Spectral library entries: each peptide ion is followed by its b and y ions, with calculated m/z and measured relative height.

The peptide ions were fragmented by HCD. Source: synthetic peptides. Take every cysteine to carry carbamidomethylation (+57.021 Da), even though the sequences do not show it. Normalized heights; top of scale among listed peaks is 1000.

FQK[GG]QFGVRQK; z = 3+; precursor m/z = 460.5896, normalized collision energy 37
147.113|380 y1
276.134|180 b2
294.185|100 y5 2+
367.719|90 y6 2+
431.272|220 y3
518.272|160 b3
530.341|260 y4
552.817|140 y8 2+
587.362|1000 y5
734.431|880 y6
862.489|530 y7

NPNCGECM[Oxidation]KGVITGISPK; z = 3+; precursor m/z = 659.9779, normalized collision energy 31
147.113|180 y1
212.103|420 b2
244.166|920 y2
326.146|110 b3
331.198|560 y3
358.221|50 y7 2+
500.314|40 y10 2+
501.303|480 y5
573.831|70 y11 2+
602.351|1000 y6
653.846|280 y12 2+
715.435|830 y7
746.879|530 y14 2+
814.503|180 y8
826.894|650 y15 2+
871.525|760 y9
883.915|250 y16 2+
999.620|50 y10

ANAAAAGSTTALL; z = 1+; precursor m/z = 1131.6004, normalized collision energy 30
186.087|188 b2
257.124|635 b3
328.162|753 b4
399.199|1000 b5
470.236|706 b6
527.257|412 b7
614.289|400 b8
816.385|224 b10
887.422|212 b11

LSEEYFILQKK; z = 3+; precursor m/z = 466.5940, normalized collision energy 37
147.113|552 y1
201.123|260 b2
275.208|792 y2
315.221|42 y5 2+
388.755|52 y6 2+
403.266|396 y3
459.209|104 b4
470.287|73 y7 2+
516.350|1000 y4
534.808|31 y8 2+
629.434|677 y5
642.845|52 y10 2+
776.503|656 y6
939.566|344 y7
1068.609|208 y8

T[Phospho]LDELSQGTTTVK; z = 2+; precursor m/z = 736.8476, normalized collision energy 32
147.113|210 y1
246.181|60 y2
295.105|30 b2
347.229|110 y3
448.277|120 y4
549.324|80 y5
606.346|390 y6
734.404|220 y7
821.436|1000 y8
934.520|430 y9
1063.563|540 y10
1178.590|400 y11
1291.674|120 y12

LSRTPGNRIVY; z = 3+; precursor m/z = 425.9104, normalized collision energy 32
182.081|310 y1
201.123|10 b2
229.640|10 b4 2+
281.150|40 y2
357.224|50 b3
409.730|20 y7 2+
441.749|1000 b8 2+
458.272|60 b4
498.291|280 b9 2+
538.304|80 y9 2+
547.825|160 b10 2+
550.335|20 y4
581.820|960 y10 2+
664.378|60 y5
721.399|80 y6
726.389|20 b7
818.452|90 y7
919.500|40 y8

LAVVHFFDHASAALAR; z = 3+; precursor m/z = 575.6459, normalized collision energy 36
175.119|250 y1
185.128|700 b2
246.156|20 y2
284.197|260 b3
359.240|60 y3
383.265|20 b4
398.725|160 y8 2+
430.277|200 y4
456.238|100 y9 2+
501.314|250 y5
520.324|20 b5
529.773|100 y10 2+
533.777|50 b9 2+
588.346|1000 y6
603.307|360 y11 2+
659.383|700 y7
667.393|70 b6
671.836|450 y12 2+
721.370|160 y13 2+
770.905|70 y14 2+
796.442|450 y8
806.423|20 y15 2+
911.469|280 y9
929.488|180 b8
1058.538|530 y10
1205.606|330 y11
1342.665|30 y12

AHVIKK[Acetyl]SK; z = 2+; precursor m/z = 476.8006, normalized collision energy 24
147.113|280 y1
209.103|1000 b2
234.145|30 y2
308.172|530 b3
404.250|110 y3
421.256|100 b4
441.282|440 y7 2+
532.345|180 y4
645.429|580 y5
719.456|30 b6
744.498|1000 y6

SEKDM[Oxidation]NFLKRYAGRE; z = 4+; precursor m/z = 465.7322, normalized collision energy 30
148.060|200 y1
173.092|20 b3 2+
217.082|190 b2
298.145|20 y5 2+
304.123|20 b5 2+
331.526|30 y8 3+
361.145|30 b6 2+
361.183|40 y3
376.196|60 y6 2+
380.549|90 y9 3+
418.563|20 y10 3+
422.548|20 b10 3+
432.220|60 y4
434.679|20 b7 2+
440.243|490 y7 2+
460.204|70 b4
467.575|80 y11 3+
496.785|810 y8 2+
500.582|40 b12 3+
505.917|190 y12 3+
548.616|1000 y13 3+
570.320|340 y9 2+
591.630|150 y14 3+
595.283|60 y5
607.239|40 b5
627.341|170 y10 2+
633.319|30 b10 2+
700.859|70 y11 2+
721.282|80 b6
750.369|30 b12 2+
758.372|110 y12 2+

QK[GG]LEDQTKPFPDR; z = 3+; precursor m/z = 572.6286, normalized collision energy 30
175.119|140 y1
316.164|90 y5 2+
371.204|20 b2
380.211|50 y6 2+
387.199|100 y3
430.735|10 y7 2+
479.235|10 b7 2+
484.288|10 b3
494.764|40 y8 2+
534.267|40 y4
552.278|100 y9 2+
616.799|120 y10 2+
631.320|1000 y5
673.341|330 y11 2+
728.357|30 b5
759.415|70 y6
771.383|10 b12 2+
794.410|30 y12 2+
860.462|40 y7
957.464|20 b7

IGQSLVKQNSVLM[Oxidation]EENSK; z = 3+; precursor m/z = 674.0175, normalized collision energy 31
147.113|150 y1
171.113|340 b2
234.145|250 y2
299.171|370 b3
348.188|390 y3
377.158|70 y6 2+
386.203|220 b4
433.700|250 y7 2+
477.230|310 y4
483.234|30 y8 2+
484.780|40 b9 2+
499.287|130 b5
528.296|110 b10 2+
577.830|20 b11 2+
598.356|120 b6
606.273|550 y5
647.801|20 y11 2+
711.848|350 y12 2+
726.451|30 b7
753.308|750 y6
761.383|220 y13 2+
817.925|90 y14 2+
854.509|70 b8
861.441|270 y15 2+
866.392|1000 y7
925.470|60 y16 2+
937.470|20 b17 2+
953.981|370 y17 2+
965.461|180 y8
968.552|50 b9
1052.493|120 y9
1055.584|90 b10
1154.653|60 b11
1166.536|150 y10
1294.594|120 y11
1422.689|70 y12
1521.758|20 y13

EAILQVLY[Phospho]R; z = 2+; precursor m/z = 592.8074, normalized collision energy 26
175.119|60 y1
201.087|510 b2
314.171|570 b3
379.683|80 y5 2+
418.149|260 y2
427.255|110 b4
436.225|200 y6 2+
492.768|130 y7 2+
528.286|20 y8 2+
531.233|630 y3
555.314|80 b5
630.301|1000 y4
654.382|70 b6
758.360|510 y5
871.444|930 y6
984.528|160 y7

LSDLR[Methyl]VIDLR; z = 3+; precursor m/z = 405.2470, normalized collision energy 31
175.119|80 y1
201.123|40 b2
288.203|1000 y2
403.230|20 y3
449.795|350 y7 2+
507.309|90 y8 2+
516.314|20 y4
550.825|310 y9 2+
615.382|40 y5
698.420|10 b6
926.531|10 b8

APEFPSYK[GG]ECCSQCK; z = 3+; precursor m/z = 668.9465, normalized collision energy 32
147.113|150 y1
169.097|300 b2
298.140|410 b3
307.143|400 y2
435.202|80 y3
445.208|140 b4
522.234|280 y4
542.261|20 b5
607.242|190 y8 2+
629.293|30 b6
682.265|280 y5
688.773|140 y9 2+
732.289|110 y10 2+
780.816|1000 y11 2+
792.356|30 b7
842.295|480 y6
854.350|310 y12 2+
967.398|30 y14 2+
971.338|580 y7
1213.476|190 y8
1376.539|70 y9
1463.571|100 y10
1560.624|40 y11